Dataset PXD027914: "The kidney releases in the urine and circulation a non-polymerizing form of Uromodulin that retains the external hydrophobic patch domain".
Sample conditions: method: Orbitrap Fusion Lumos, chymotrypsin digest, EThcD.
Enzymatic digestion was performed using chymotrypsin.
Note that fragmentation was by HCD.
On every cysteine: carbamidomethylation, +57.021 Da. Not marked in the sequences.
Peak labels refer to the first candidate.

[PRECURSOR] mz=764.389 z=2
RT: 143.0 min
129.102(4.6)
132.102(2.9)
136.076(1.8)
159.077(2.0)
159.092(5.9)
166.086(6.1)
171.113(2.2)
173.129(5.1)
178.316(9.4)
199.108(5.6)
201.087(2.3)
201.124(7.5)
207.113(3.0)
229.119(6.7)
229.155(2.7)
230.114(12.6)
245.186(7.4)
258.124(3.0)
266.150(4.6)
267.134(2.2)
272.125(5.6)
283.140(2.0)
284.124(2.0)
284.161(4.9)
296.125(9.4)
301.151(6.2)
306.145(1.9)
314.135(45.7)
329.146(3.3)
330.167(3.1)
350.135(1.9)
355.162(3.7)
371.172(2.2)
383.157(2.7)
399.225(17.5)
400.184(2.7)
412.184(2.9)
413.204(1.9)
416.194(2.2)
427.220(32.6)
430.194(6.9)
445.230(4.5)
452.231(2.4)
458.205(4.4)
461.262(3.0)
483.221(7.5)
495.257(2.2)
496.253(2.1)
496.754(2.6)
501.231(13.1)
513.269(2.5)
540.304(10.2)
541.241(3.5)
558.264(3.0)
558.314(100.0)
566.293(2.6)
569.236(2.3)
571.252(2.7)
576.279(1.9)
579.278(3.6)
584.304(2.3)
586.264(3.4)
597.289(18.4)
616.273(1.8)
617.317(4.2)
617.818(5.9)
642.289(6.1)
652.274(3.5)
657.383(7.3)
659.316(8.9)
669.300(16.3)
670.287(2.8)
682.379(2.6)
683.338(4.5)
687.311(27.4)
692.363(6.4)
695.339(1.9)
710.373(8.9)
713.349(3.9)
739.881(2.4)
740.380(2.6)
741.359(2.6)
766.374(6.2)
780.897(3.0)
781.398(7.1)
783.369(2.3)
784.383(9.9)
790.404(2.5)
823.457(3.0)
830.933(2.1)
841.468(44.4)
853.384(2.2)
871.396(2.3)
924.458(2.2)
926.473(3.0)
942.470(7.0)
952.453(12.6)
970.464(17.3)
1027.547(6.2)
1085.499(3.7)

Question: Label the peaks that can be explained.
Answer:
* 558.314 = y5
* 314.135 = int PTD
* 841.468 = y8
* 427.220 = int PTDL
* 687.311 = b6
* 597.289 = int PSVPTD
* 970.464 = b9
* 669.300 = b6-18
* 501.231 = b5
* 230.114 = b2
* 952.453 = b9-18
* 540.304 = y5-18
* 296.125 = int PTD-18
* 659.316 = a6
* 201.124 = int DL-28
* 483.221 = b5-18
* 245.186 = y2
* 657.383 = y6
* 942.470 = a9
* 430.194 = b4
* 229.119 = int DL
* 1027.547 = y9
* 301.151 = b3
* 159.092 = Imm-W
* 199.108 = int PT
* 272.125 = int AEA
* 284.161 = int PSV
* 266.150 = int PSV-18
* 458.205 = int AEAW
* 329.146 = int QAE
* 330.167 = int TDL
* 258.124 = int AW
* 823.457 = y8-18
* 461.262 = y4
* 412.184 = b4-18
* 132.102 = y1
* 670.287 = b6-17
* 400.184 = int QAEA
* 871.396 = b8
* 201.087 = int AE
* 171.113 = int PT-28
* 371.172 = int WPS
* 853.384 = b8-18
* 283.140 = b3-18
* 284.124 = b3-17
* 413.204 = int VPTD

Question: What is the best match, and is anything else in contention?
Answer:
1) TQAEAWPSVPTDLL	0.99

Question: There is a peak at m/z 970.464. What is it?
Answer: At m/z 970.464: b9, corresponding to the first 9 residues (TQAEAWPSV), charge 1+.

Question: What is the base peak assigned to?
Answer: Identity of m/z 558.314: y5 - the last 5 residues (PTDLL), charge 1+.

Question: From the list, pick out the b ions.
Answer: b2, b3, b4, b5, b6, b8 and b9.